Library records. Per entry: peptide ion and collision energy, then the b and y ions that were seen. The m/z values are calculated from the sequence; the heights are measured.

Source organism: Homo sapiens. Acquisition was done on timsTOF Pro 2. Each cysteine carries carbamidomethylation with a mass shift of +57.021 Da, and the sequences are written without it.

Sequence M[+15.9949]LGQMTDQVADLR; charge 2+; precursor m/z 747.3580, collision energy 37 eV
1) 261.127|5 b2
2) 288.203|61 y2
3) 403.230|39 y3
4) 446.207|36 b4
5) 474.267|44 y4
6) 573.336|59 y5
7) 577.247|100 b5
8) 678.295|28 b6
9) 701.394|46 y6
10) 793.322|32 b7
11) 816.421|71 y7
12) 917.469|39 y8
13) 1048.509|27 y9
14) 1091.486|49 b10
15) 1176.568|19 y10
16) 1206.513|31 b11
17) 1233.589|29 y11
18) 1319.597|39 b12
19) 1346.673|29 y12

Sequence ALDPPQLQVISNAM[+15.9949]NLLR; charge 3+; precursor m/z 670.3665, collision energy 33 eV
1) 288.203|27 y2
2) 515.330|47 y4
3) 524.284|88 y9^2
4) 622.320|37 b6
5) 662.365|58 y5
6) 733.403|65 y6
7) 735.404|58 b7
8) 847.445|59 y7
9) 855.472|74 y15^2
10) 863.462|94 b8
11) 912.985|68 y16^2
12) 934.477|100 y8
13) 962.531|97 b9
14) 1047.562|35 y9
15) 1274.688|31 y11

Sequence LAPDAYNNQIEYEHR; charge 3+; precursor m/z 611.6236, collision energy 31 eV
1) 312.178|26 y2
2) 423.709|22 y6^2
3) 441.220|27 y3
4) 601.781|31 y9^2
5) 604.284|46 y4
6) 631.309|16 b6
7) 683.313|31 y10^2
8) 718.831|35 y11^2
9) 733.326|100 y5
10) 776.345|44 y12^2
11) 824.871|20 y13^2
12) 846.410|54 y6
13) 860.390|28 y14^2
14) 974.469|11 y7
15) 1088.512|16 y8
16) 1202.555|16 y9

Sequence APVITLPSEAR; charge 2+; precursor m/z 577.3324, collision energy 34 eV
1) 268.166|61 b3
2) 381.250|90 b4
3) 559.283|100 y5
4) 672.367|50 y6
5) 773.415|61 y7
6) 886.499|67 y8
7) 985.568|11 y9

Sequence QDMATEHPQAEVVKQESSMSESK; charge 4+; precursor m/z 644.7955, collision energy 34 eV
1) 234.145|60 y2
2) 363.187|100 y3
3) 450.219|45 y4
4) 506.716|86 y9^2
5) 555.238|51 b10^2
6) 570.764|77 y10^2
7) 581.260|51 y5
8) 620.298|63 y11^2
9) 668.292|55 y6
10) 669.293|59 b12^2
11) 755.324|37 y7
12) 769.872|41 y14^2
13) 882.428|28 y16^2
14) 884.367|29 y8
15) 950.957|47 y17^2
16) 1012.425|42 y9
17) 1066.002|53 y19^2
18) 1140.520|46 y10
19) 1238.511|55 b11
20) 1239.589|32 y11
21) 1538.737|28 y14

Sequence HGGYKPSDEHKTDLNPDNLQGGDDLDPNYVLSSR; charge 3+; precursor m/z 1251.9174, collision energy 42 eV
1) 840.392|93 b15^2
2) 842.379|48 b8
3) 935.495|36 y8
4) 971.422|39 b9
5) 1095.009|98 y20^2
6) 1108.481|100 b10
7) 1124.025|90 b20^2
8) 1259.588|63 y23^2

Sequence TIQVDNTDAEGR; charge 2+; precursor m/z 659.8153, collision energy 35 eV
1) 343.198|69 b3
2) 361.183|100 y3
3) 432.220|32 y4
4) 547.247|39 y5
5) 557.293|69 b5
6) 648.295|77 y6
7) 671.336|47 b6
8) 762.338|64 y7
9) 877.365|54 y8
10) 976.433|43 y9
11) 1087.490|34 b10
12) 1104.492|54 y10

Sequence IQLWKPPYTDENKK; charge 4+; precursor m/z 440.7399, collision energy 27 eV
1) 242.150|71 b2
2) 389.251|68 y3
3) 432.261|91 b7^2
4) 497.746|20 y8^2
5) 518.293|47 y4
6) 546.272|71 y9^2
7) 633.320|55 y5
8) 703.359|92 y11^2
9) 734.368|100 y6
10) 897.431|51 y7
11) 994.484|57 y8
12) 1091.537|68 y9

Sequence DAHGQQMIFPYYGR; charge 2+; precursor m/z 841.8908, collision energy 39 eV
1) 324.130|60 b3
2) 381.152|37 b4
3) 509.210|38 b5
4) 637.269|30 b6
5) 655.320|100 y5
6) 768.309|44 b7
7) 802.388|41 y6
8) 881.393|23 b8
9) 915.472|19 y7
10) 1028.462|7 b9
11) 1046.513|25 y8
12) 1174.571|22 y9
13) 1288.578|16 b11
14) 1302.630|30 y10
15) 1359.651|34 y11

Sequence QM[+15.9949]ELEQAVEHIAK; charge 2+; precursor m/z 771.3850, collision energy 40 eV
1) 405.144|28 b3
2) 468.293|17 y4
3) 518.228|45 b4
4) 597.336|72 y5
5) 647.271|28 b5
6) 696.404|42 y6
7) 767.441|100 y7
8) 846.366|14 b7
9) 895.500|55 y8
10) 1024.542|28 y9
11) 1074.477|43 b9
12) 1137.626|26 y10
13) 1266.669|26 y11

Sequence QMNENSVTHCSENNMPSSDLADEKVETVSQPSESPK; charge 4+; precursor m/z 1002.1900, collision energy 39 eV
1) 260.106|55 b2
2) 644.325|38 y6
3) 704.267|43 b6
4) 709.277|100 b12^2
5) 772.384|12 y7
6) 803.335|55 b7
7) 859.416|60 y8
8) 888.840|81 b15^2
9) 1024.399|24 b18^2
10) 1115.540|25 y21^2
11) 1181.060|62 y22^2
12) 1287.643|50 y12

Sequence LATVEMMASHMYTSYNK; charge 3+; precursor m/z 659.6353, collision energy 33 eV
1) 261.156|79 y2
2) 424.219|74 y3
3) 511.251|27 y4
4) 601.269|93 y10^2
5) 601.772|90 b11^2
6) 612.299|92 y5
7) 645.328|58 b6
8) 666.789|26 y11^2
9) 732.309|100 y12^2
10) 775.362|34 y6
11) 776.368|16 b7
12) 796.831|86 y13^2
13) 846.365|59 y14^2
14) 896.889|45 y15^2
15) 906.403|78 y7
16) 932.407|84 y16^2
17) 1043.462|37 y8
18) 1130.494|69 y9
19) 1202.537|86 b11